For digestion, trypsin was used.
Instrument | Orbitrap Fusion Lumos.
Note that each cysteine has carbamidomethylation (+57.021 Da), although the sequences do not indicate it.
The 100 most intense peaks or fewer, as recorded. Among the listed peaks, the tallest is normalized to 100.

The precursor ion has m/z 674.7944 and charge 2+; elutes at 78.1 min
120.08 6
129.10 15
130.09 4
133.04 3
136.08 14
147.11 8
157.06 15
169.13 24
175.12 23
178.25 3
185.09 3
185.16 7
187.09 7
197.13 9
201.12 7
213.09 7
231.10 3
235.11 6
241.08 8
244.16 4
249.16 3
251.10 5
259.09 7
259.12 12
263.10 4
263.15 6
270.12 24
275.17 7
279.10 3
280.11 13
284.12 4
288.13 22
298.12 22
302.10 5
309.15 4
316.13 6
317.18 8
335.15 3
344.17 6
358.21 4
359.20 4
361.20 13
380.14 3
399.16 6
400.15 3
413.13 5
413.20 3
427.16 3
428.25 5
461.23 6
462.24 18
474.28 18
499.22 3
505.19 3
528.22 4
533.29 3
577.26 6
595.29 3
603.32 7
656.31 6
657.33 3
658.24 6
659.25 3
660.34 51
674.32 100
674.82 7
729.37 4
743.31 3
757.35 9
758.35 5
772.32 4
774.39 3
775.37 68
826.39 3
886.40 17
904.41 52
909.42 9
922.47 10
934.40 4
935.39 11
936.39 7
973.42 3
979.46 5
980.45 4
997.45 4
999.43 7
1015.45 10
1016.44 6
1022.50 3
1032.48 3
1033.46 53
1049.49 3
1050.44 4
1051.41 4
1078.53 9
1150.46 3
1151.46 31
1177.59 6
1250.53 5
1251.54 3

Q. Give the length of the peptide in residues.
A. Peptide length = 10 residues.

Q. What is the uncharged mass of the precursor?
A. Applying (m/z − 1.00728) × 2 yields 1347.574 Da.

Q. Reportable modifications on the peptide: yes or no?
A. Modified: yes (deamidation on N5).

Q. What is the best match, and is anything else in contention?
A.
#1 EWEEN[Deamidated]GELWR (firm)

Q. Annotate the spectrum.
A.
y(1): 175.12
y(2): 361.20
y(3): 474.28
y(4): 603.32
y(5): 660.34
y(6): 775.37
y(7): 904.41
y(8): 1033.46
b(2): 316.13
y(2)-NH3: 344.17
y(7)-H2O: 886.40
y(8)-H2O: 1015.45
b(2)-H2O: 298.12
b(3)-H2O: 427.16
a(2): 288.13
int EE-CO: 231.10
int EE-H2O: 241.08
int EE: 259.09
int EN[Deamidated]G: 302.10